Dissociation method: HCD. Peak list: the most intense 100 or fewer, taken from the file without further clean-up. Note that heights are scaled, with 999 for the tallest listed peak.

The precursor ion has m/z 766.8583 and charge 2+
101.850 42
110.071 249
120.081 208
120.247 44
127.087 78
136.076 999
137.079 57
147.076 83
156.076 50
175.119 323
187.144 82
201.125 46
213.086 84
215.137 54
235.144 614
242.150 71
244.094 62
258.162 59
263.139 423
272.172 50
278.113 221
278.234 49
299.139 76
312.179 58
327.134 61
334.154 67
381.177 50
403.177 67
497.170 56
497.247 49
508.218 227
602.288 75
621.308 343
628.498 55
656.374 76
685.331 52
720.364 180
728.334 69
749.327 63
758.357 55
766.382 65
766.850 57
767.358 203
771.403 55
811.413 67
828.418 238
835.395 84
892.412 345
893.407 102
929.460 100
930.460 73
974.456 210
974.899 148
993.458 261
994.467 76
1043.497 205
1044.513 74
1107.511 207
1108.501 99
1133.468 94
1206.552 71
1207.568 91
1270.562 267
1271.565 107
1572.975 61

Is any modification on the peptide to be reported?
Yes, it carries oxidation on M11.

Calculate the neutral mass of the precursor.
1531.702 Da, where the mass equals 2 times (m/z − 1.00728).

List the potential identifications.
VYYNTGDVLAM[Oxidation]DR
Posterior probability: 0.99
Alternative assignments: n/a

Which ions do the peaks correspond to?
175.119	y1
508.218	y4
621.308	y5
720.364	y6
835.395	y7
892.412	y8
993.458	y9
497.247	y9^2+
1107.511	y10
1270.562	y11
263.139	b2
656.374	y6-CH4SO
771.403	y7-CH4SO
828.418	y8-CH4SO
235.144	a2
758.357	precursor-NH3^2+
766.850	precursor^2+
278.113	internal-YN
299.139	internal-YY-CO
327.134	internal-YY
136.076	Y immonium
137.079	Y immonium isotope
994.467	y9 isotope
1271.565	y11 isotope